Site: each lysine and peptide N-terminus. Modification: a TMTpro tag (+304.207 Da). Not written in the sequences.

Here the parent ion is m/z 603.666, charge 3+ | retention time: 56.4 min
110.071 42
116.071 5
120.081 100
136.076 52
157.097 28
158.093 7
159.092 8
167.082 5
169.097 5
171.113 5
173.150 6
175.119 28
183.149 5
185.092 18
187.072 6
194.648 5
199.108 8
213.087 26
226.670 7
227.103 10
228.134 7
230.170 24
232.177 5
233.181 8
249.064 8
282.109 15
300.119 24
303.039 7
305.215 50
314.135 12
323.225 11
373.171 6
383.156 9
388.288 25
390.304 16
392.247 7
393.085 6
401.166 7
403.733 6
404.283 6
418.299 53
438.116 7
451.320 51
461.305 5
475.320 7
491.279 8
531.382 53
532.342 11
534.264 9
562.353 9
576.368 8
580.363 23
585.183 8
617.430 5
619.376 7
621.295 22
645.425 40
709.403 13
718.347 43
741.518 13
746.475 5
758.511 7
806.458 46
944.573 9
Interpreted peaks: 175.12 -> y1 +R, 534.26 -> y5, 621.30 -> y6 +S, 718.35 -> y7 +P, 418.30 -> b1 +L, 531.38 -> b2 +L, 645.43 -> b3 +N, 758.51 -> b4 +L, 944.57 -> b6 +EG, 158.09 -> y1-NH3, 390.30 -> a1, 617.43 -> a3, 120.08 -> immonium F, 305.22 -> tag ion
Match: LLNLEGFPSGSQSR
Reliability: high
Intensity explained: 40%
Cleavages seen: 9 of 13
Protein match: ATP-dependent RNA helicase SUPV3L1, mitochondrial (SUPV3L1, Q8IYB8)
Organism: Homo sapiens
Stretches of unproven order: E5-G6, G10-S13

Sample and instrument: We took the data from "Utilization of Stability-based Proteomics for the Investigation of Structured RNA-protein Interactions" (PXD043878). Sample from Homo sapiens. The proteins were cleaved with trypsin. The instrument was Orbitrap Exploris 480, and the fragmentation method was HCD.